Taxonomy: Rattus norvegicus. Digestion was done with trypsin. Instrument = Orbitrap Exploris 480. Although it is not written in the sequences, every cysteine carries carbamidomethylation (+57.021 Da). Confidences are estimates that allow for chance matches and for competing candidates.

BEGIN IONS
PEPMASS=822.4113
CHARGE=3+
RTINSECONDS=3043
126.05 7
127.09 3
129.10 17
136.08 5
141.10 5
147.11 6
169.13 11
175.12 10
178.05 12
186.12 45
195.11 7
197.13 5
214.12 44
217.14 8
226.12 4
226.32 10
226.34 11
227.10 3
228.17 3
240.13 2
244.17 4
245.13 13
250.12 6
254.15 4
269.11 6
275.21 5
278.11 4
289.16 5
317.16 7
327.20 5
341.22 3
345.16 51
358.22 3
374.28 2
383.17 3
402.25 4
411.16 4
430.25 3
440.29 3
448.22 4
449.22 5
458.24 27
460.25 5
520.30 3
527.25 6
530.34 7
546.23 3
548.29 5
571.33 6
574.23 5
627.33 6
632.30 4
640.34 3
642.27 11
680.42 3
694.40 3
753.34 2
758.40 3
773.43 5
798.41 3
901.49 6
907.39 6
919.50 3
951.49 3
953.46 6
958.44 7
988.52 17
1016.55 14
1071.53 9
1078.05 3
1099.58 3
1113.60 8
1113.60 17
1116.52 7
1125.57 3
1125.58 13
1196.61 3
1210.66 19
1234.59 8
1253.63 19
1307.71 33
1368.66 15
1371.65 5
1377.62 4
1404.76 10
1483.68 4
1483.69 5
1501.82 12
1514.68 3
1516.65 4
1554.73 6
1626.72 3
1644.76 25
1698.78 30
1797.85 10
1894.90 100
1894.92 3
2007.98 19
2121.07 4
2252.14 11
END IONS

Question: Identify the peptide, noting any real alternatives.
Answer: NVMLLPVGSADDGAHSQNEKLNR, 99%

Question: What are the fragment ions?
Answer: internal PV-CO at 169.13, y1 at 175.12, a2 at 186.12, internal PV at 197.13, b2 at 214.12, internal ML-CO at 217.14, internal ML at 245.13, internal PVG at 254.15, y2 at 289.16, a3 at 317.16, b3 at 345.16, internal MLL at 358.22, y3 at 402.25, a4 at 430.25, b4 at 458.24, internal PVGSAD at 527.25, y4 at 530.34, b5 at 571.33, y11++ at 627.33, y6 at 773.43, y7 at 901.49, y8 at 988.52, y9 at 1125.58, y10 at 1196.61, y11 at 1253.63, y12 at 1368.66, y13 at 1483.69, y14 at 1554.73, y16 at 1698.78, y17 at 1797.85, y18 at 1894.90, y19 at 2007.98, y20 at 2121.07
Likely interfering peptide: AAPPPPPPPPPPLGADR, 2+, precursor 822.45. Ions: b3 at 240.13, b10 at 919.50, b11 at 1016.55, b12 at 1113.60, y12 at 1210.66, y13 at 1307.71, y14 at 1404.76, y15 at 1501.82